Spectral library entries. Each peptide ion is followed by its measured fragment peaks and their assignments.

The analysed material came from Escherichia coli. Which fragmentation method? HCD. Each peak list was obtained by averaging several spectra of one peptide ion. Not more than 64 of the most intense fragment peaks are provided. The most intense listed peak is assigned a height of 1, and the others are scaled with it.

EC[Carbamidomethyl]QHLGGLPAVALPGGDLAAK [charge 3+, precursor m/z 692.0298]
- mass=143.118 rel=0.07
- mass=147.113 rel=0.15 label=y1
- mass=155.081 rel=0.10 label=internal-PG
- mass=157.134 rel=0.06
- mass=158.093 rel=0.05
- mass=159.092 rel=0.11
- mass=169.097 rel=0.36 label=internal-PA
- mass=175.119 rel=0.23
- mass=181.097 rel=0.03
- mass=183.113 rel=0.04
- mass=186.123 rel=0.07
- mass=187.108 rel=0.04
- mass=187.144 rel=0.07
- mass=197.129 rel=0.10
- mass=200.140 rel=0.06 label=y2-H2O
- mass=201.124 rel=0.07 label=y2-NH3
- mass=212.102 rel=0.11 label=internal-PGG
- mass=213.088 rel=0.04
- mass=215.139 rel=0.09
- mass=218.150 rel=0.10 label=y2
- mass=226.118 rel=0.09
- mass=229.119 rel=0.05 label=internal-DL
- mass=240.171 rel=0.06
- mass=251.150 rel=0.05 label=internal-HL
- mass=281.124 rel=0.08
- mass=284.171 rel=0.03
- mass=289.187 rel=0.09 label=y3
- mass=309.119 rel=0.07
- mass=327.130 rel=0.47 label=internal-PGGD
- mass=364.700 rel=0.28 label=y8(2+)
- mass=380.156 rel=0.08
- mass=402.274 rel=0.10 label=y4
- mass=412.218 rel=0.11
- mass=483.253 rel=0.14
- mass=487.730 rel=0.04 label=b9-H2O(2+)
- mass=496.734 rel=0.14 label=b9(2+)
- mass=512.257 rel=0.06
- mass=518.255 rel=0.11
- mass=532.254 rel=0.23 label=b10(2+)
- mass=554.295 rel=0.07
- mass=567.786 rel=0.06
- mass=574.323 rel=0.06 label=y6
- mass=581.788 rel=0.05 label=b11(2+)
- mass=582.288 rel=0.14
- mass=600.298 rel=0.08
- mass=631.341 rel=0.15 label=y7
- mass=668.280 rel=0.11 label=b5
- mass=710.383 rel=0.05 label=y8-H2O
- mass=728.394 rel=1.00 label=y8
- mass=757.365 rel=0.06
- mass=764.316 rel=0.09 label=b7-H2O
- mass=766.363 rel=0.07
- mass=782.326 rel=0.14 label=b7
- mass=841.476 rel=0.10 label=y9
- mass=849.413 rel=0.05
- mass=867.417 rel=0.11 label=a8
- mass=877.401 rel=0.18 label=b8-H2O
- mass=895.407 rel=0.49 label=b8
- mass=912.518 rel=0.08 label=y10
- mass=921.428 rel=0.06
- mass=1045.484 rel=0.07 label=b10-H2O
- mass=1063.498 rel=0.28 label=b10
- mass=1233.604 rel=0.07 label=b12
Conf.: 99%

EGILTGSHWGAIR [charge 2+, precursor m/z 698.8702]
- mass=101.071 rel=0.10
- mass=102.055 rel=0.10 label=a1
- mass=104.053 rel=0.06
- mass=110.071 rel=0.44 label=immonium H
- mass=115.087 rel=0.05
- mass=120.081 rel=0.31
- mass=129.102 rel=0.25
- mass=130.086 rel=0.08
- mass=136.076 rel=0.38
- mass=141.066 rel=0.08
- mass=141.102 rel=0.09
- mass=143.117 rel=0.09 label=internal-GI-CO
- mass=147.113 rel=0.13
- mass=152.057 rel=0.13
- mass=158.092 rel=0.09 label=y1-NH3
- mass=159.076 rel=0.09 label=a2
- mass=159.092 rel=0.09 label=immonium W
- mass=169.061 rel=0.23 label=b2-H2O
- mass=169.097 rel=0.10
- mass=171.112 rel=0.07 label=internal-GI
- mass=173.128 rel=0.05
- mass=175.119 rel=0.51 label=y1
- mass=183.113 rel=0.06
- mass=183.149 rel=0.07
- mass=185.165 rel=0.08
- mass=187.071 rel=0.60 label=b2
- mass=187.107 rel=0.05
- mass=187.144 rel=0.09 label=internal-LT-CO
- mass=197.128 rel=0.08 label=internal-LT-H2O
- mass=199.180 rel=0.08
- mass=201.123 rel=0.08
- mass=211.144 rel=0.06
- mass=215.139 rel=0.15 label=internal-LT
- mass=229.118 rel=0.08
- mass=242.150 rel=0.06 label=internal-GAI
- mass=243.133 rel=0.06
- mass=244.092 rel=0.07
- mass=249.160 rel=0.16
- mass=254.150 rel=0.22
- mass=271.176 rel=0.06 label=y2-NH3
- mass=272.160 rel=0.15 label=a3
- mass=282.146 rel=0.09 label=b3-H2O
- mass=288.202 rel=0.07 label=y2
- mass=296.150 rel=0.07
- mass=300.155 rel=0.52 label=b3
- mass=359.240 rel=0.05 label=y3
- mass=367.234 rel=0.05
- mass=370.204 rel=0.10 label=y6(2+)
- mass=416.261 rel=0.32 label=y4
- mass=442.229 rel=0.10 label=y8(2+)
- mass=492.754 rel=0.29 label=y9(2+)
- mass=496.274 rel=0.08 label=b5-H2O
- mass=540.291 rel=0.08 label=y10-H2O(2+)
- mass=549.296 rel=0.29 label=y10(2+)
- mass=602.341 rel=0.39 label=y5
- mass=605.837 rel=0.06 label=y11(2+)
- mass=680.858 rel=0.07
- mass=689.864 rel=0.23 label=p-H2O(2+)
- mass=739.399 rel=0.23 label=y6
- mass=826.431 rel=0.18 label=y7
- mass=883.452 rel=0.82 label=y8
- mass=966.487 rel=0.06 label=y9-H2O
- mass=984.499 rel=1.00 label=y9
- mass=1097.585 rel=0.45 label=y10
Conf.: 99%